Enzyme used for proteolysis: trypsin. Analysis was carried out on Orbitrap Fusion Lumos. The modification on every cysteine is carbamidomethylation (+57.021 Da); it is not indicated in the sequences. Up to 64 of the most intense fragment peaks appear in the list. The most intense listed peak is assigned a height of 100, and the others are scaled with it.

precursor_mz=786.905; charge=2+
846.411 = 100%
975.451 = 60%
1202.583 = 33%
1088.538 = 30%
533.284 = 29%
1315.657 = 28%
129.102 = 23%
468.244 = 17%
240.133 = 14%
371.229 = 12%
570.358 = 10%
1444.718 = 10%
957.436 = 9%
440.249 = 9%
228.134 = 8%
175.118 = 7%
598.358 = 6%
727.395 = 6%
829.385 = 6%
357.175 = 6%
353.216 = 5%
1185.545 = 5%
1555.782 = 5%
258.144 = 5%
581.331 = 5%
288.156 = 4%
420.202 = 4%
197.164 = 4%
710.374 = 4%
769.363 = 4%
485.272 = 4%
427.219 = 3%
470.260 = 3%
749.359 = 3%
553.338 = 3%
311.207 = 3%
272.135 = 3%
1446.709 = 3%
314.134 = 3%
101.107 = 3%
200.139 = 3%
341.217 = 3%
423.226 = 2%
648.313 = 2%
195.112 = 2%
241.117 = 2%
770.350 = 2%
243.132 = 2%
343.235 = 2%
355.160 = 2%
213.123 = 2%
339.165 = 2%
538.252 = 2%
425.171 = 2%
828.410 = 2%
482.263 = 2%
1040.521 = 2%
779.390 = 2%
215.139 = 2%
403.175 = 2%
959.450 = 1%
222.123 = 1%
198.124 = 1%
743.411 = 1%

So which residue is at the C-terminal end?
R (arginine).

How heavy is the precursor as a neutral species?
A neutral mass of 1571.795 Da follows from (m/z − 1.00728) × 2.

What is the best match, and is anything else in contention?
KELNIEPTDLMNR
Confidence: 99%

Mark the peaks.
101.107: a1 | 175.118: y1 | 200.139: internal LN-CO | 215.139: internal EL-CO | 228.134: internal LN | 240.133: b2-H2O | 241.117: b2-NH3 | 243.132: internal EL | 258.144: b2 | 272.135: y2-NH3 | 314.134: internal PTD | 339.165: internal ELN-H2O | 341.217: internal LNI | 343.235: a3 | 353.216: b3-H2O | 357.175: internal ELN | 371.229: b3 | 403.175: y3-NH3 | 420.202: y3 | 427.219: internal PTDL | 468.244: b4-NH3 | 470.260: internal ELNI | 485.272: b4 | 533.284: y4 | 570.358: a5 | 581.331: b5-NH3 | 598.358: b5 | 648.313: y5 | 710.374: b6-NH3 | 727.395: b6 | 749.359: y6 | 828.410: y7-H2O | 829.385: y7-NH3 | 846.411: y7 | 957.436: y8-H2O | 975.451: y8 | 1040.521: b9 | 1088.538: y9 | 1185.545: y10-NH3 | 1202.583: y10 | 1315.657: y11 | 1444.718: y12

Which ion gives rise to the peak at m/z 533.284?
The annotation at m/z 533.284 is y4, which stands for the last 4 residues (LMNR), charge 1+.

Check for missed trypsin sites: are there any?
Missed cleavages: 1; C-terminal to K1.